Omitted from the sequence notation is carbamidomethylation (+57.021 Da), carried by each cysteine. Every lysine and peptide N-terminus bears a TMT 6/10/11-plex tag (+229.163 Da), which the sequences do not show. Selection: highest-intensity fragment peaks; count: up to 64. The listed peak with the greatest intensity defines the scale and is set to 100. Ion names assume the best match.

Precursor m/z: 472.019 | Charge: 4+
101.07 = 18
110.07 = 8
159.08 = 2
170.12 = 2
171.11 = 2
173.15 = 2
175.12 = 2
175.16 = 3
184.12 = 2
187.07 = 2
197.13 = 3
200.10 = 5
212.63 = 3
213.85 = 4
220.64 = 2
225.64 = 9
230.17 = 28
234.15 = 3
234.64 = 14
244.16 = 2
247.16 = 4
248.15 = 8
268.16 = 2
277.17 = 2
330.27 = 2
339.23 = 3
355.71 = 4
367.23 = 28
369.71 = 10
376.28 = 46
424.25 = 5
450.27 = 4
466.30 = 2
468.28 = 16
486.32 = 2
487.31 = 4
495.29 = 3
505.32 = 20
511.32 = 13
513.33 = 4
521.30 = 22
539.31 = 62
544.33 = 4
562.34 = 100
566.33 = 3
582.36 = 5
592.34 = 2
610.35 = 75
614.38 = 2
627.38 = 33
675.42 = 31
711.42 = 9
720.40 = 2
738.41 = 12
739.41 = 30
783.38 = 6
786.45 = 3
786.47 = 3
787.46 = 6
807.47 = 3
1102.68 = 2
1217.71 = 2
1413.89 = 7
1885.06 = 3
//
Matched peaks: y1 (376.28) | y2 (513.33) | y3 (614.38) | y4^2+ (486.32) | y5 (1102.68) | y6 (1217.71) | b1 (367.23) | b1^2+ (184.12) | b2 (466.30) | b3^2+ (277.17) | b5 (783.38) | b3-H2O^2+ (268.16) | a1 (339.23) | p (1885.06) | imm H (110.07) | intact tag (230.17)
Proposed sequence: HVSDDMKTHK [confident, 99%]
Modifications: only the fixed ones
Chemical formula: C73[13C]12H140N19[15N]3O23S
Calculated mass: 1884.0496 Da
Share of listed intensity explained: 19%
Cleavages seen: 9 of 9
From protein: Adenylyl cyclase-associated protein 1 (CAP1, Q01518)
Location: 273-282
Taxon: Homo sapiens
Observed mass: 1884.047 Da
Order not shown by the fragments: none

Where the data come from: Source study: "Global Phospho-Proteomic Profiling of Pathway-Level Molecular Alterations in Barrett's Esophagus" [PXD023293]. Sample from Homo sapiens. Sample details: material: esophageal biopsy; multiplexed: Barrett's esophagus, paired adjacent normal and non-Barrett's control biopsies. Protease used: trypsin. Note that the instrument was Q Exactive HF-X. Charge deconvolution was applied to those fragments whose charge was readable.